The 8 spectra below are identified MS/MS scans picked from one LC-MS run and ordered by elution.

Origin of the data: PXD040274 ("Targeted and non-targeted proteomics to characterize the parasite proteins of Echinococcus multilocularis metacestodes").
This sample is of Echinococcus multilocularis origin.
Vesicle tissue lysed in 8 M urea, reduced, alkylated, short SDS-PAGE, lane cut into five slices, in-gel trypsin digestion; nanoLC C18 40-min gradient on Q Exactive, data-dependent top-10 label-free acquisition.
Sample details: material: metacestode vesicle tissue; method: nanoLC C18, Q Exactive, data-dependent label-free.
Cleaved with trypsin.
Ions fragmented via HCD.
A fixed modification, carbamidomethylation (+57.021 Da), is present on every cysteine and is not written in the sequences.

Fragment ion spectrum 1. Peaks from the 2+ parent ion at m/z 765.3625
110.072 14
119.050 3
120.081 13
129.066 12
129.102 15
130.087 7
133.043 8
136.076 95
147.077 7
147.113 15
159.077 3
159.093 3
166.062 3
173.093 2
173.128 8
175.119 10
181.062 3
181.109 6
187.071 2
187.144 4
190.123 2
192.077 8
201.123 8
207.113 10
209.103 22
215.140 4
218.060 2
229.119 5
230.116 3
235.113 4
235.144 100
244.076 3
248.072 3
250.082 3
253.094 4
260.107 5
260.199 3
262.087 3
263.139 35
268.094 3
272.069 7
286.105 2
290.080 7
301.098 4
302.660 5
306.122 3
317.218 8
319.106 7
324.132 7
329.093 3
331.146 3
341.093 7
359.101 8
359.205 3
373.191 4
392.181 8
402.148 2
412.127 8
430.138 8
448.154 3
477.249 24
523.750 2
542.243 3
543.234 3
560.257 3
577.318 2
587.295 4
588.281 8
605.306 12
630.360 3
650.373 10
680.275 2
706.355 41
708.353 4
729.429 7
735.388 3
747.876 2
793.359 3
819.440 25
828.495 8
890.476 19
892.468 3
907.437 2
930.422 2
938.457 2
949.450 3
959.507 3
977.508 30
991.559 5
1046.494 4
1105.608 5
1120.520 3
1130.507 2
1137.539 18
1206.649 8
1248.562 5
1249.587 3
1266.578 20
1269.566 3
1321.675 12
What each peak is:
a2+ 235.144
imm Y 136.076
y6+ 706.355
b2+ 263.139
y9+ 977.508
y7+ 819.440
y4+ 477.249
y11+ 1266.578
y8+ 890.476
y10+ 1137.539
y1+ 147.113
y1-H2O+ 129.102
y5+ 605.306
imm C(cam) 133.043
y5-NH3+ 588.281
b3+ 392.181
y3+ 317.218
int. VE-CO 201.123
int. EC 290.080
y1-NH3+ 130.087
int. EC-H2O 272.069
int. CSA 319.106
int. VE 229.119
y11-H2O+ 1248.562
int. LT-CO 187.144
int. CSA-H2O 301.098
int. LT 215.140
int. CGL 331.146
y2+ 260.199
int. EC-CO 262.087
int. SA 159.077
int. CS 248.072
y10-NH3+ 1120.520
int. CG 218.060
Peptide: YVECSALTQCGLK selected as M+1
Match probability: 99%
Theoretical neutral mass: 1527.7062 Da | Backbone bonds with an ion: 11 of 12 | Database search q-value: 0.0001

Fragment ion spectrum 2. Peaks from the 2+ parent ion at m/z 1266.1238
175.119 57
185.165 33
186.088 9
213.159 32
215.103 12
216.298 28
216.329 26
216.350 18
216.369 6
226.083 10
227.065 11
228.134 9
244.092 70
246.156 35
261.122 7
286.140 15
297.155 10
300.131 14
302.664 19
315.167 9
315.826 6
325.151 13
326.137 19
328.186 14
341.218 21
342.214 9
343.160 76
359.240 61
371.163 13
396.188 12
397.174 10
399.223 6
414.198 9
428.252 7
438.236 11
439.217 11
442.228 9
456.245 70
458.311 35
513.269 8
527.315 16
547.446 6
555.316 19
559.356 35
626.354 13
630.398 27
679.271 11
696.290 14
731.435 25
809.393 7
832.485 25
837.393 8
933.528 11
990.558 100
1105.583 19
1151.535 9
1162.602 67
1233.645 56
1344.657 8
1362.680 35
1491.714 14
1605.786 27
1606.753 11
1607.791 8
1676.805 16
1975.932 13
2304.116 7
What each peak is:
y10+ 990.558
int. VQD 343.160
int. QD 244.092
b4+ 456.245
y12+ 1162.602
y3+ 359.240
y1+ 175.119
y13+ 1233.645
y14+ 1362.680
y2+ 246.156
y4+ 458.311
y5+ 559.356
a2+ 185.165
b2+ 213.159
y6+ 630.398
y16+ 1605.786
y8+ 832.485
y7+ 731.435
b3+ 341.218
b5+ 555.316
y11+ 1105.583
a5+ 527.315
y17+ 1676.805
int. DVA 286.140
int. ANN 300.131
y15+ 1491.714
b6+ 626.354
y20+ 1975.932
int. DV 215.103
b4-H2O+ 438.236
b4-NH3+ 439.217
y9+ 933.528
int. QDVA 414.198
int. VQDV 442.228
int. AN 186.088
int. VQ 228.134
b11-NH3+ 1151.535
y3-NH3+ 342.214
a4+ 428.252
Peptide: LVQDVANNANEEAGDGTTTATVLAR selected as M+1
Match probability: 99%
Theoretical neutral mass: 2529.2307 Da | Backbone bonds with an ion: 22 of 24 | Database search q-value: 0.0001

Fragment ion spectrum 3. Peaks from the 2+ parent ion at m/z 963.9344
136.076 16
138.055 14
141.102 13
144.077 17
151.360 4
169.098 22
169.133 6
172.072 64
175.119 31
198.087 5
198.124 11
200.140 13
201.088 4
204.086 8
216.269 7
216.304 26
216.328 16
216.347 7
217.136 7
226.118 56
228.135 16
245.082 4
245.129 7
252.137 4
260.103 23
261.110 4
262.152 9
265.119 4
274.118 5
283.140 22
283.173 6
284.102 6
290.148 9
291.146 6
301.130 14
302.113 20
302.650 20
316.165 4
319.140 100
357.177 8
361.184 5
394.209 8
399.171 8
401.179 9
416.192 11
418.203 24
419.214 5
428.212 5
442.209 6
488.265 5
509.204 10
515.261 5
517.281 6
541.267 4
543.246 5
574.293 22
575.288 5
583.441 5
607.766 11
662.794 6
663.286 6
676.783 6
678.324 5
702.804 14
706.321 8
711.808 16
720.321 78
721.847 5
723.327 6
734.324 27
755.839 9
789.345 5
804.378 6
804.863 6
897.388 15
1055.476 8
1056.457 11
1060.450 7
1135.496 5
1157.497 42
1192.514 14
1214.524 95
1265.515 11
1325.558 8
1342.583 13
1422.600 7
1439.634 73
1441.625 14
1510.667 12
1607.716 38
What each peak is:
b3+ 319.140
y11+ 1214.524
y13++ 720.321
y13+ 1439.634
b2+ 172.072
int. PQ 226.118
y10+ 1157.497
y15+ 1607.716
y1+ 175.119
y7+ 734.324
y4+ 418.203
y6+ 574.293
int. PQG 283.140
int. PA 169.098
b3-NH3+ 302.113
a2+ 144.077
y13-NH3++ 711.808
imm Y 136.076
int. VGA 228.135
y8+ 897.388
b3-H2O+ 301.130
y12+ 1342.583
int. PA-CO 141.102
y14+ 1510.667
int. PQ-CO 198.124
b4+ 416.192
y11++ 607.766
y2+ 290.148
y4-NH3+ 401.179
y14++ 755.839
int. PAPQ 394.209
y12-NH3+ 1325.558
int. PQGPYY 706.321
y9+ 1060.450
int. FP 245.129
y13-NH3+ 1422.600
y12-H2O++ 662.794
y12-NH3++ 663.286
a3+ 291.146
y3+ 361.184
int. FPA 316.165
Peptide: NGFPAPQGPYYCGVGADR selected as M+1
Match probability: 99%
Theoretical neutral mass: 1924.8526 Da | Backbone bonds with an ion: 15 of 17 | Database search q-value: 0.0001

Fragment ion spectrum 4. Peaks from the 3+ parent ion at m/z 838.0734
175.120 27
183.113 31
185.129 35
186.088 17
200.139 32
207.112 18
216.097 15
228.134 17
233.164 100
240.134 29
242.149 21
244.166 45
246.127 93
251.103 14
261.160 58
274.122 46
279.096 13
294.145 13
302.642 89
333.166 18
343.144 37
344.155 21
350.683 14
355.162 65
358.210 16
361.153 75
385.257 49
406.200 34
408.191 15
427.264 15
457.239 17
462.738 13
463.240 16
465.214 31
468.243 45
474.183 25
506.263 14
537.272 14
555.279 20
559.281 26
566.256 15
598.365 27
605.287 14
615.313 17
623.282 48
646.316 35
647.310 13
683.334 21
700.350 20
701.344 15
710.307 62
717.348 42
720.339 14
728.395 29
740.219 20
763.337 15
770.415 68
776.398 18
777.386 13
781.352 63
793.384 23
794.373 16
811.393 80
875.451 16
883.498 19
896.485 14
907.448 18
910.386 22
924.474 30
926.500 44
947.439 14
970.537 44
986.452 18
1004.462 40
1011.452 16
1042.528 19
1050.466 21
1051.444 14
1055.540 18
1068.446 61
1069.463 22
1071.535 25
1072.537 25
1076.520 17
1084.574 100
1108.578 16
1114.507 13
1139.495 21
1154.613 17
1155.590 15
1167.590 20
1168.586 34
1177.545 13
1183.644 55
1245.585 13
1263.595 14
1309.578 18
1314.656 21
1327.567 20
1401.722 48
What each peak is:
a2+ 233.164
int. PAAD 355.162
y8+ 781.352
y7+ 710.307
y11+ 1068.446
b2+ 261.160
y6+ 623.282
int. PAADL 468.243
y8-CH4SO+ 717.348
y11-CH4SO+ 1004.462
y7-CH4SO+ 646.316
b11-NH3+ 13C 1168.586
y4+ 465.214
int. PAA 240.134
b7+ 728.395
y6-CH4SO+ 559.281
b10+ 13C 1072.537
b10+ 1071.535
y9+ 910.386
y11-H2O+ 1050.466
y12+ 1139.495
int. SQQ 344.155
int. PAADLS 555.279
y14+ 1327.567
b11-NH3+ 1167.590
y14-H2O+ 1309.578
b6+ 615.313
int. LSQQ 457.239
y10+ 1011.452
b3+ 358.210
y8-H2O+ 763.337
int. ASG 216.097
y5+ 566.256
y3+ 408.191
y11-NH3+ 1051.444
y10-CH4SO+ 947.439
y2+ 294.145
Peptide: IFPAADLSQQISTAGTEASGTGNM(ox)K selected as M+1
Match probability: 98%
Theoretical neutral mass: 2510.1959 Da | Backbone bonds with an ion: 17 of 24 | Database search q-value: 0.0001

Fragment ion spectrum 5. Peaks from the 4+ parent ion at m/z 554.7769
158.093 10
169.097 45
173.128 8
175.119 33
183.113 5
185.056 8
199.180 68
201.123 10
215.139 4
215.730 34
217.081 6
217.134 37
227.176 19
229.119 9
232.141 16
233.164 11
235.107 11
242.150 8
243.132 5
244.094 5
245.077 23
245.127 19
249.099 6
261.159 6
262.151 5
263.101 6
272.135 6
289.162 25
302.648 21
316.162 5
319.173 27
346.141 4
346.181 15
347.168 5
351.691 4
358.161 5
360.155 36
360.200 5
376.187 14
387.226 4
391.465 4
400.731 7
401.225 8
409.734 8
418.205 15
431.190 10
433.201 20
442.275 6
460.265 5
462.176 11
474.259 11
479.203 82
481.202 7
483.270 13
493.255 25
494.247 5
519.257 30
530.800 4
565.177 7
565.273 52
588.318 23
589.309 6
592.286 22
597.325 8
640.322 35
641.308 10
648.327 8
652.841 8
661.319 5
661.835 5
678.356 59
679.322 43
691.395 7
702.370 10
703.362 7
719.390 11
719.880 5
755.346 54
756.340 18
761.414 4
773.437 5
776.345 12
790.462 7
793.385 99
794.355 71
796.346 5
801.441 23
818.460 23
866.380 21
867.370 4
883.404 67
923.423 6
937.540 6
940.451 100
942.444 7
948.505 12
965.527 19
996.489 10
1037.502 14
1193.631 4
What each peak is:
b16-NH3++ 940.451
y4+ 479.203
y7+ 794.355
y6+ 679.322
y1+ 175.119
y3+ 319.173
b7+ 818.460
b10-H2O++ 588.318
b7-NH3+ 801.441
y5+ 592.286
y2-NH3+ 245.127
b8+ 965.527
int. FID 376.187
b8++ 483.270
y7-H2O+ 776.345
b8-NH3+ 948.505
b6+ 719.390
y4-NH3+ 462.176
b8-H2O++ 474.259
b6-NH3+ 702.370
y1-NH3+ 158.093
b7++ 409.734
b11-H2O++ 652.841
b10++ 597.325
b7-NH3++ 401.225
a7+ 790.462
b7-H2O++ 400.731
a6+ 691.395
b2-NH3+ 249.099
a8+ 937.540
int. IDE 358.161
b6++ 360.200
b11++ 661.835
y6-H2O+ 661.319
y2+ 262.151
b6-NH3++ 351.691
b9-H2O++ 530.800
b10+ 1193.631
Peptide: QHRPSIVFIDEVDSLCGSR selected as M+1
Match probability: 99%
Theoretical neutral mass: 2214.0852 Da | Backbone bonds with an ion: 12 of 18 | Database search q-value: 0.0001

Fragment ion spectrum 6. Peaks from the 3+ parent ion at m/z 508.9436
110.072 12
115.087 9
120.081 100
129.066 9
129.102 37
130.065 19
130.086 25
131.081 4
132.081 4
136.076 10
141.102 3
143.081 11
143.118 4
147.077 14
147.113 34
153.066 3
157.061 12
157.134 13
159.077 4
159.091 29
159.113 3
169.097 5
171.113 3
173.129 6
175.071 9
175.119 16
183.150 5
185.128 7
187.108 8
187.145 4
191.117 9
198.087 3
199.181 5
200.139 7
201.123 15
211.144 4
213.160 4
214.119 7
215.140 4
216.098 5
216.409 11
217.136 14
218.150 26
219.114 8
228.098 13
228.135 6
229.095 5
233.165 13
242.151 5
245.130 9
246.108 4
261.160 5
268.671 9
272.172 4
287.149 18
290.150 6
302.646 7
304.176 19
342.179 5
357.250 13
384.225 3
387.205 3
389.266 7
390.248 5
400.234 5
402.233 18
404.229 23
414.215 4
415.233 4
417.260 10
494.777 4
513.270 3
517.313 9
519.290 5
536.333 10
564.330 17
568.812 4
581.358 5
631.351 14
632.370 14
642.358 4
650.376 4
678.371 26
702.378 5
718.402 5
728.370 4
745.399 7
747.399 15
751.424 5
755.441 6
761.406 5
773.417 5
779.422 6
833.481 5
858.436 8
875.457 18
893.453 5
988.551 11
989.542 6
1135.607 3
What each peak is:
imm F 120.081
y1-H2O+ 129.102
y1+ 147.113
imm W 159.091
y2+ 218.150
b5+ 678.371
y1-NH3+ 130.086
y3+ 404.229
b2+ 304.176
b7-H2O+ 875.457
b2-NH3+ 287.149
b4+ 564.330
y2-NH3+ 201.123
y5+ 631.351
int. IF-CO 233.165
b3+ 417.260
a4+ 536.333
y4+ 517.313
y2-H2O+ 200.139
a3+ 389.266
y6+ 745.399
int. NL 228.135
b6+ 779.422
a6+ 751.424
b6-H2O+ 761.406
int. NT 216.098
int. IF 261.160
int. NNL 342.179
b3-NH3+ 400.234
int. NN 229.095
a5+ 650.376
int. NLW 414.215
y6-NH3+ 728.370
int. NT-H2O 198.087
y3-NH3+ 387.205
Peptide: FRIFNTNNLWAK selected as M+1
Match probability: 99%
Theoretical neutral mass: 1522.8045 Da | Backbone bonds with an ion: 10 of 11 | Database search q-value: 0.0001

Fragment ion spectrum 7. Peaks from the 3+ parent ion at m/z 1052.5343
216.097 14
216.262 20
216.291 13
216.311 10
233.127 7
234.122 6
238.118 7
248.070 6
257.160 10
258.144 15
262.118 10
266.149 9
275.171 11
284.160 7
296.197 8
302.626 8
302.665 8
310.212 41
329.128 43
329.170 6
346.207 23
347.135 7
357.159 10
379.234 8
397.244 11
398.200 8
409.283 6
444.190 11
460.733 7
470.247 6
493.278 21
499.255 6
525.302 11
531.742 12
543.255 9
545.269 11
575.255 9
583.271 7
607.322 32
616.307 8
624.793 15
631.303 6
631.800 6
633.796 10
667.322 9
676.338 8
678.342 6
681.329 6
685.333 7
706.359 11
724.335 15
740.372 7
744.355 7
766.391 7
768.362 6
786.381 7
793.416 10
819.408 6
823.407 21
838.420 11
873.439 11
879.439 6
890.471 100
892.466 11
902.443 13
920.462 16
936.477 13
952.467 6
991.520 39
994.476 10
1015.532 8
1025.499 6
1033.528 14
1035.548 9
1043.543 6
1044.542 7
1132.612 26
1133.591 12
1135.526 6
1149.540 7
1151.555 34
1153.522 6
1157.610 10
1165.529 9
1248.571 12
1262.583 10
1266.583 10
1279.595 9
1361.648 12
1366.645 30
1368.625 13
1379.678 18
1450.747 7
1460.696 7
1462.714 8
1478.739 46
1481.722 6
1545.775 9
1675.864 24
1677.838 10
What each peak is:
y8+ 890.471
b15+ 1478.739
b3-H2O+ 329.128
int. PVI 310.212
y9+ 991.520
y10+ 1151.555
y5+ 607.322
y12+ 1366.645
y15+ 1675.864
y3+ 346.207
y4+ 493.278
b14+ 1379.678
b13-H2O++ 624.793
y2-NH3+ 258.144
int. NT 216.097
b13-H2O+ 1248.571
b14-H2O+ 1361.648
y15++ 838.420
b4+ 444.190
int. PSVNF 545.269
y8-NH3+ 873.439
int. PVLSQ 525.302
int. PVLS 397.244
y2+ 275.171
y11-NH3+ 1262.583
y7+ 793.416
int. NF 262.118
y2-H2O+ 257.160
b13+ 1266.583
b10+ 994.476
int. CPV 357.159
b13++ 633.796
b12+ 1165.529
b5+ 543.255
y11+ 1279.595
int. PSV-H2O 266.149
int. VPV 296.197
y13-NH3+ 1462.714
int. PSVN 398.200
int. PSVNFA 616.307
b3+ 347.135
int. PVLSQC 685.333
int. PSV 284.160
b12++ 583.271
y13++ 740.372
a15+ 1450.747
y11-NH3++ 631.800
y19-NH3++ 1043.543
int. IVPV 409.283
y16-NH3++ 879.439
b14-H2O++ 681.329
int. NF-CO 234.122
y11-H2O++ 631.303
int. SC 248.070
Peptide: VSCPVIGGHSGNTIVPVLSQCTPSVNFAQK selected as M+2
Match probability: 99%
Theoretical neutral mass: 3152.5747 Da | Backbone bonds with an ion: 19 of 29 | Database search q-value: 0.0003

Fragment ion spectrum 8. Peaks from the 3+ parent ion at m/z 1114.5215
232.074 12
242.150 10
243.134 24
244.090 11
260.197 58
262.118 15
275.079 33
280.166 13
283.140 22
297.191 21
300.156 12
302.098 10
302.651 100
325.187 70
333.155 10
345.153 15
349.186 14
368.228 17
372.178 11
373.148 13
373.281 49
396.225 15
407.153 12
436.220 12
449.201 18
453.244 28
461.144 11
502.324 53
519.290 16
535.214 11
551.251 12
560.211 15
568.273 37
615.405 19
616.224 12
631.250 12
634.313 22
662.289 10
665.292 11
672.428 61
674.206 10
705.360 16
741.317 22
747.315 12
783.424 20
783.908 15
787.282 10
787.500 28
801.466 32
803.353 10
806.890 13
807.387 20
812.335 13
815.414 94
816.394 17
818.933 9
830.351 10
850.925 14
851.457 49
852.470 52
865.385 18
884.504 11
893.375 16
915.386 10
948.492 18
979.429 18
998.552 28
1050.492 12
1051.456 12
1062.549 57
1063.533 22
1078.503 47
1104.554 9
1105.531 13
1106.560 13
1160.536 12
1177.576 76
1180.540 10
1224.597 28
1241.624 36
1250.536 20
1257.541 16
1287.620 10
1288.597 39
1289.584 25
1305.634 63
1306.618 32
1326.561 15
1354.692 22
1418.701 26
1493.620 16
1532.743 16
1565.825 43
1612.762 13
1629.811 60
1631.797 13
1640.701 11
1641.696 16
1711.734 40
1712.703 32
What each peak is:
y14++ 815.414
y10+ 1177.576
int. PNI 325.187
y11+ 1305.634
y6+ 672.428
y14+ 1629.811
y2+ 260.197
y9+ 1062.549
y4+ 502.324
y3+ 373.281
b10+ 1078.503
b17+ 1711.734
y11-NH3+ 1288.597
b11++ 568.273
int. CN 275.079
y7+ 801.466
int. PNIQ 453.244
y9-CH4SO+ 998.552
y12+ 1418.701
int. LE 243.134
int. APN 283.140
b6+ 634.313
b12+ 1250.536
y14-NH3++ 13C 807.387
y5+ 615.405
b9+ 979.429
int. YGLD 449.201
y8+ 948.492
b8+ 865.385
b16+ 13C 1641.696
y13+ 1532.743
b15+ 1493.620
b7+ 705.360
b5+ 519.290
int. GGF 262.118
b25-NH3++ 1326.561
int. APNI 396.225
b3+ 349.186
y15++ 850.925
y14-NH3++ 806.890
y14-NH3+ 1612.762
b16-NH3++ 812.335
b15++ 747.315
y10-NH3+ 1160.536
int. AC 232.074
int. LDA 300.156
y8-CH4SO+ 884.504
b16+ 1640.701
int. QD 244.090
int. DACN 461.144
y11-H2O+ 1287.620
int. GDE 302.098
int. GGFA 333.155
int. IQ 242.150
y15-CH4SO++ 818.933
Peptide: GKYGLDACNVGDEGGFAPNIQDNM(ox)EGLELLK selected as M+1
Match probability: 99%
Theoretical neutral mass: 3339.5388 Da | Backbone bonds with an ion: 24 of 30 | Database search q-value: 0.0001